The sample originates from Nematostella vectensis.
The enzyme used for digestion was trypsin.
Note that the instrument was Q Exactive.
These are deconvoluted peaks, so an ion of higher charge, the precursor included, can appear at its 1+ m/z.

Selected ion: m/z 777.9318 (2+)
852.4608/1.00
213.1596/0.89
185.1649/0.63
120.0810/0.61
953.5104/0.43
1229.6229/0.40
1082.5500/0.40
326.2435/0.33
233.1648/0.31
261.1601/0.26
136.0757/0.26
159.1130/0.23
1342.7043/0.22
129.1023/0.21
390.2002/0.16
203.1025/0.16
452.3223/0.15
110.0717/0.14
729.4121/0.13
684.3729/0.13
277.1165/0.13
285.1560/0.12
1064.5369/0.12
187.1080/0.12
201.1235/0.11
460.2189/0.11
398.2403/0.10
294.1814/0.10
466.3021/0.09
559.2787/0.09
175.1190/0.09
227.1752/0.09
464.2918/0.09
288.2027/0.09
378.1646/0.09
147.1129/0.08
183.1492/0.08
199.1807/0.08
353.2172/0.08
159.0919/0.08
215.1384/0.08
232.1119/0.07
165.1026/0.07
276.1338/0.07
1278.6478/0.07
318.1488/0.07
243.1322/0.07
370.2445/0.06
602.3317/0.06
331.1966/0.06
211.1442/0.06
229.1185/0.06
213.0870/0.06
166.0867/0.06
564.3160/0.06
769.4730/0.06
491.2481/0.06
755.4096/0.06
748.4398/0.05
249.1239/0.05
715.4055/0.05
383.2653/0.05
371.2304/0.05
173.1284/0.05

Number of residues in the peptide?
Number of residues: 14.

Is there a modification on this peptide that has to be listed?
Negative.

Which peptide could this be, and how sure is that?
#1 LVLFETPAGYAVFK (99%)

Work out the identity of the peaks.
852.4608 is y8, 213.1596 is b2, 185.1649 is a2, 120.0810 is imm(F), 953.5104 is y9, 1229.6229 is y11, 1082.5500 is y10, 326.2435 is b3, 233.1648 is internal LF-CO, 261.1601 is internal LF, 136.0757 is imm(Y), 1342.7043 is y12, 129.1023 is y1-H2O, 390.2002 is internal LFE, 684.3729 is y6, 277.1165 is internal FE, 1064.5369 is y10-H2O, 460.2189 is internal PAGYA, 294.1814 is y2, 464.2918 is y4, 378.1646 is internal FET, 147.1129 is y1, 491.2481 is internal LFET, 755.4096 is y7, 249.1239 is internal FE-CO

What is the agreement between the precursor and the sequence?
The calculated value is m/z 777.9320, and the resulting error is -0.2 ppm.

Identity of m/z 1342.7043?
Ion y12 is the peak at m/z 1342.7043: the last 12 residues (LFETPAGYAVFK), charge 1+.